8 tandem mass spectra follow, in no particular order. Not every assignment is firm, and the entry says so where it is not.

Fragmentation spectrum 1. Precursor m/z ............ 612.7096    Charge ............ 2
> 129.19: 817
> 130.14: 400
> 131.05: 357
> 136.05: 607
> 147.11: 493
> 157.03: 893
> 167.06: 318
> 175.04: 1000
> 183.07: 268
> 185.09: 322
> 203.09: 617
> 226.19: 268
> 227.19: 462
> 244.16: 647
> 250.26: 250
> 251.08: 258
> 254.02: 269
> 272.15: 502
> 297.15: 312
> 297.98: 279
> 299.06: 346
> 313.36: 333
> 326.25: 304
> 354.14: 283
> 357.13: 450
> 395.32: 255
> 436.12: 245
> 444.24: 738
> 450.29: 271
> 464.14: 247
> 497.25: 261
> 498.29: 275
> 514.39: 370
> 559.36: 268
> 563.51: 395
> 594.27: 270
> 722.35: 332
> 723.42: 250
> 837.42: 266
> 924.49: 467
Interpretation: SDSDYDMS(+79.97)PK [secure, 99%]
Formula: C46H70N11O24PS; Error: -0.6 ppm; Explained intensity: 48%; Protein's organism: Mus musculus
Identified fragments:
> 129.19: 817 <y1-H2O+>
> 130.14: 400 <unassigned>
> 131.05: 357 <unassigned>
> 136.05: 607 <imm Y>
> 147.11: 493 <y1+>
> 157.03: 893 <unassigned>
> 167.06: 318 <unassigned>
> 175.04: 1000 <a2+>
> 183.07: 268 <unassigned>
> 185.09: 322 <b2-H2O+>
> 203.09: 617 <b2+>
> 226.19: 268 <y2-H2O+>
> 227.19: 462 <unassigned>
> 244.16: 647 <y2+>
> 250.26: 250 <unassigned>
> 251.08: 258 <unassigned>
> 254.02: 269 <unassigned>
> 272.15: 502 <b3-H2O+>
> 297.15: 312 <unassigned>
> 297.98: 279 <unassigned>
> 299.06: 346 <unassigned>
> 313.36: 333 <unassigned>
> 326.25: 304 <unassigned>
> 354.14: 283 <unassigned>
> 357.13: 450 <unassigned>
> 395.32: 255 <unassigned>
> 436.12: 245 <unassigned>
> 444.24: 738 <y4-H3PO4+>
> 450.29: 271 <unassigned>
> 464.14: 247 <unassigned>
> 497.25: 261 <unassigned>
> 498.29: 275 <unassigned>
> 514.39: 370 <unassigned>
> 559.36: 268 <y5-H3PO4+>
> 563.51: 395 <precursor-H3PO4++>
> 594.27: 270 <unassigned>
> 722.35: 332 <y6-H3PO4+>
> 723.42: 250 <unassigned>
> 837.42: 266 <y7-H3PO4+>
> 924.49: 467 <y8-H3PO4+>

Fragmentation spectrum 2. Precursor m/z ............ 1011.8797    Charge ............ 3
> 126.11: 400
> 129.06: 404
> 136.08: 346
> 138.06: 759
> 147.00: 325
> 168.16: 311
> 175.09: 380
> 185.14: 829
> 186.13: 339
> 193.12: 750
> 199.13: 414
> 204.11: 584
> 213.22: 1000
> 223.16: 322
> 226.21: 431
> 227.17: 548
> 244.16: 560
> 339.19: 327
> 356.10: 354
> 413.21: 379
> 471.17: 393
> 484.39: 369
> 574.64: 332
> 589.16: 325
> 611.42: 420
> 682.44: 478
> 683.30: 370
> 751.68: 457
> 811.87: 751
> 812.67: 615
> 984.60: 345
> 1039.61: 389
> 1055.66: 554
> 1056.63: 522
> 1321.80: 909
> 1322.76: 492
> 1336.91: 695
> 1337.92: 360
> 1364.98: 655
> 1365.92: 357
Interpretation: unassigned

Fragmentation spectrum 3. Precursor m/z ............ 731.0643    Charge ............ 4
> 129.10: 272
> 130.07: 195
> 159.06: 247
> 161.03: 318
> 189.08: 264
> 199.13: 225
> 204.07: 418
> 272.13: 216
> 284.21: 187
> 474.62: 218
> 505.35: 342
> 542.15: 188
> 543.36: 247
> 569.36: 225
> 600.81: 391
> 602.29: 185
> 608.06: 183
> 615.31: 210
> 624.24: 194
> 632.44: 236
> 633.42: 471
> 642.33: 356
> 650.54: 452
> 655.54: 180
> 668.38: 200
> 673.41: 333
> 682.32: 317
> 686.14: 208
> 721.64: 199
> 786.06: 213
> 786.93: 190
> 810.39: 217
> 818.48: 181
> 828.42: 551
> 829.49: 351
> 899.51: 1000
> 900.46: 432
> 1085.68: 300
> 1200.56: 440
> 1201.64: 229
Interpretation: none found

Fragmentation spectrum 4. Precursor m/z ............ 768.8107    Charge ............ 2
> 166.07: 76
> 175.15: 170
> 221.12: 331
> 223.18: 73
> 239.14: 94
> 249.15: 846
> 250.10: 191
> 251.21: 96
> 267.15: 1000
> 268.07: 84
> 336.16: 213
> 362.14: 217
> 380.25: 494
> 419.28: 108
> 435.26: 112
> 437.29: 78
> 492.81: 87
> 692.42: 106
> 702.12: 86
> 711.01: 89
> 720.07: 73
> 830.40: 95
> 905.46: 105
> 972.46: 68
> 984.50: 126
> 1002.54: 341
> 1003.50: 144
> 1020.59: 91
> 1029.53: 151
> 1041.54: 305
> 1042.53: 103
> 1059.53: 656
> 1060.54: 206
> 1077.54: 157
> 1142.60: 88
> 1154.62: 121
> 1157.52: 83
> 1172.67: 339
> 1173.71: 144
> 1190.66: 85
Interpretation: EHLGPGSS(+79.97)QEMER [favoured, 65%]; alternatively EHLGPGS(+79.97)SQEMER [outside chance, 35%]
These differ only in where the modification sits.
Protein's organism: Mus musculus
Identified fragments (first sequence):
> 166.07: 76 <unassigned>
> 175.15: 170 <y1+>
> 221.12: 331 <unassigned>
> 223.18: 73 <unassigned>
> 239.14: 94 <a2+>
> 249.15: 846 <b2-H2O+>
> 250.10: 191 <unassigned>
> 251.21: 96 <unassigned>
> 267.15: 1000 <b2+>
> 268.07: 84 <unassigned>
> 336.16: 213 <unassigned>
> 362.14: 217 <b3-H2O+>
> 380.25: 494 <b3+>
> 419.28: 108 <b4-H2O+>
> 435.26: 112 <y3+>
> 437.29: 78 <b4+>
> 492.81: 87 <unassigned>
> 692.42: 106 <y5+>
> 702.12: 86 <unassigned>
> 711.01: 89 <unassigned>
> 720.07: 73 <unassigned>
> 830.40: 95 <unassigned>
> 905.46: 105 <y8-H3PO4+>
> 972.46: 68 <unassigned>
> 984.50: 126 <unassigned>
> 1002.54: 341 <y9-H3PO4+>
> 1003.50: 144 <unassigned>
> 1020.59: 91 <unassigned>
> 1029.53: 151 <unassigned>
> 1041.54: 305 <unassigned>
> 1042.53: 103 <unassigned>
> 1059.53: 656 <y10-H3PO4+>
> 1060.54: 206 <y10-H3PO4+ isotope>
> 1077.54: 157 <unassigned>
> 1142.60: 88 <unassigned>
> 1154.62: 121 <unassigned>
> 1157.52: 83 <y10+>
> 1172.67: 339 <y11-H3PO4+>
> 1173.71: 144 <y11-H3PO4+ isotope>
> 1190.66: 85 <unassigned>

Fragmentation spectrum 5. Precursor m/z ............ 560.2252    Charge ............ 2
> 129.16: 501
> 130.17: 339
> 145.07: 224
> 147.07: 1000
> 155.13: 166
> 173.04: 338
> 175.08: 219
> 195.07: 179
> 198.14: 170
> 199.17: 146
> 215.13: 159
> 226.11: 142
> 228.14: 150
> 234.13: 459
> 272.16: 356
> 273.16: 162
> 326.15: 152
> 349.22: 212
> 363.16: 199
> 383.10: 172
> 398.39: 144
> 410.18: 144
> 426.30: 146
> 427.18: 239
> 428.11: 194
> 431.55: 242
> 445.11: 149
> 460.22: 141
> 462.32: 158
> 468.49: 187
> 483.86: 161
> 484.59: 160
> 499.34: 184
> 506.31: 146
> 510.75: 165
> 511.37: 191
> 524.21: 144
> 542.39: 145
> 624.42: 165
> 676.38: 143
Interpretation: no peptide assigned

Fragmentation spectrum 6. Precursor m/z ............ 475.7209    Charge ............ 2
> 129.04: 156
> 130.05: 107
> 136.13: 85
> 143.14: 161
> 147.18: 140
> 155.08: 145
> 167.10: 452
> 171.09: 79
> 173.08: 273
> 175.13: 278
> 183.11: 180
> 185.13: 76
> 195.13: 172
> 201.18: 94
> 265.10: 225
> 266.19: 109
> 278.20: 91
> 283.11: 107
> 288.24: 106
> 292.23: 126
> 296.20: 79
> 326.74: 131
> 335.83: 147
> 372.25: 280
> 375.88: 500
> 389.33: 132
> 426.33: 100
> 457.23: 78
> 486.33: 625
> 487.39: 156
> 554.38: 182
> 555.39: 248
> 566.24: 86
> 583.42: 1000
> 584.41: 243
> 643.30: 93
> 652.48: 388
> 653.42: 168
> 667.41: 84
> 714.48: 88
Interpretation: EAPS(+79.97)PTLR [secure, 99%]
Formula: C37H64N11O16P; Error: +0.2 ppm; Explained intensity: 41%; Protein's organism: Mus musculus
Identified fragments:
> 129.04: 156 <unassigned>
> 130.05: 107 <unassigned>
> 136.13: 85 <unassigned>
> 143.14: 161 <unassigned>
> 147.18: 140 <unassigned>
> 155.08: 145 <unassigned>
> 167.10: 452 <unassigned>
> 171.09: 79 <unassigned>
> 173.08: 273 <a2+>
> 175.13: 278 <y1+>
> 183.11: 180 <b2-H2O+>
> 185.13: 76 <unassigned>
> 195.13: 172 <unassigned>
> 201.18: 94 <b2+>
> 265.10: 225 <unassigned>
> 266.19: 109 <unassigned>
> 278.20: 91 <unassigned>
> 283.11: 107 <unassigned>
> 288.24: 106 <y2+>
> 292.23: 126 <unassigned>
> 296.20: 79 <unassigned>
> 326.74: 131 <unassigned>
> 335.83: 147 <unassigned>
> 372.25: 280 <y3-NH3+>
> 375.88: 500 <y6++>
> 389.33: 132 <y3+>
> 426.33: 100 <unassigned>
> 457.23: 78 <unassigned>
> 486.33: 625 <y4+>
> 487.39: 156 <y4+ isotope>
> 554.38: 182 <unassigned>
> 555.39: 248 <y5-H3PO4+>
> 566.24: 86 <unassigned>
> 583.42: 1000 <unassigned>
> 584.41: 243 <unassigned>
> 643.30: 93 <unassigned>
> 652.48: 388 <y6-H3PO4+>
> 653.42: 168 <unassigned>
> 667.41: 84 <unassigned>
> 714.48: 88 <unassigned>

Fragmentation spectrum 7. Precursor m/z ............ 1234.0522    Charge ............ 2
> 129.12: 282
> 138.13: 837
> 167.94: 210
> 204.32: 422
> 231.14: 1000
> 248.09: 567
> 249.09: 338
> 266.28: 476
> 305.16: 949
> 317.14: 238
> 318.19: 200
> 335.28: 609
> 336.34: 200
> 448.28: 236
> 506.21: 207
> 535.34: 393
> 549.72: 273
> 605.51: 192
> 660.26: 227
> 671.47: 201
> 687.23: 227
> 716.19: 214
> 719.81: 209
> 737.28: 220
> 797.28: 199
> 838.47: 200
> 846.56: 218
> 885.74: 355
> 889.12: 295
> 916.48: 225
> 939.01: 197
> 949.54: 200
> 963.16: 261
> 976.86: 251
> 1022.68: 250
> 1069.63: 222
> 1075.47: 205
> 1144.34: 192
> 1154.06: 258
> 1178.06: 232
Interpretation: no confident match

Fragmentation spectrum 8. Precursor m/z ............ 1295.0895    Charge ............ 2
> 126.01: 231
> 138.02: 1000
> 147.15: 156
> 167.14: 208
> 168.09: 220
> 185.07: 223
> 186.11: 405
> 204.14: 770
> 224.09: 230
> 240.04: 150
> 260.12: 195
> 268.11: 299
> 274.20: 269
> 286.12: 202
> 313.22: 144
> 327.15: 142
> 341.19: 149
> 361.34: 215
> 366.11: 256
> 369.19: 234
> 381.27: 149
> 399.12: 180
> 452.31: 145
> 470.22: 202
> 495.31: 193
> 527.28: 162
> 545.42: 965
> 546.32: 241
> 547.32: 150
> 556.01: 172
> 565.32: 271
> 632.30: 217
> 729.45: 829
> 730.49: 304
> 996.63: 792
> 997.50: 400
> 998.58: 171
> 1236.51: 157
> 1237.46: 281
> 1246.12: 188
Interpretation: unknown

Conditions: Source species: Mus musculus. Acquired on Orbitrap Fusion Lumos. MS2 resolution: low (0.5 m/z tolerance).